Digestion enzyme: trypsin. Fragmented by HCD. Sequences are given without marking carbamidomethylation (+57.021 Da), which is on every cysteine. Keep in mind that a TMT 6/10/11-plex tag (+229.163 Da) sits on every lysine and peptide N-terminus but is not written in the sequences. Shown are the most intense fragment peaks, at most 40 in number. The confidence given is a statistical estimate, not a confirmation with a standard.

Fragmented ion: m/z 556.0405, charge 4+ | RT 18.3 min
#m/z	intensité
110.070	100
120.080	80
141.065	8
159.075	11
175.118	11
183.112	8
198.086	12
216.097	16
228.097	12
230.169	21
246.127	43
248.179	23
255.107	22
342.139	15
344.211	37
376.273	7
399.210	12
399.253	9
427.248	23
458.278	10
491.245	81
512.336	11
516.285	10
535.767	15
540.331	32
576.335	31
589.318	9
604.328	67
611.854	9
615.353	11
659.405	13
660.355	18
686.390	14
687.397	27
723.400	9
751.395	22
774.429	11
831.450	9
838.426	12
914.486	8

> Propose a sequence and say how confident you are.
IN[+0.9840]MAHLCIAGSHAVNGVAR, probability 98%

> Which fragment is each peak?
110.070 -> immonium H; 175.118 -> y1; 198.086 -> internal-AGS-H2O; 216.097 -> internal-AGS; 230.169 -> intact tag; 399.210 -> b5++; 458.278 -> b2; 516.285 -> y5; 535.767 -> b7++; 589.318 -> b3; 615.353 -> y6; 660.355 -> b4; 686.390 -> y7

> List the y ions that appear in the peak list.
y1, y5, y6 and y7.

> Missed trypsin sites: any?
Zero.

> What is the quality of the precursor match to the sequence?
The m/z should be 556.0437 in theory, so the error is -5.8 ppm.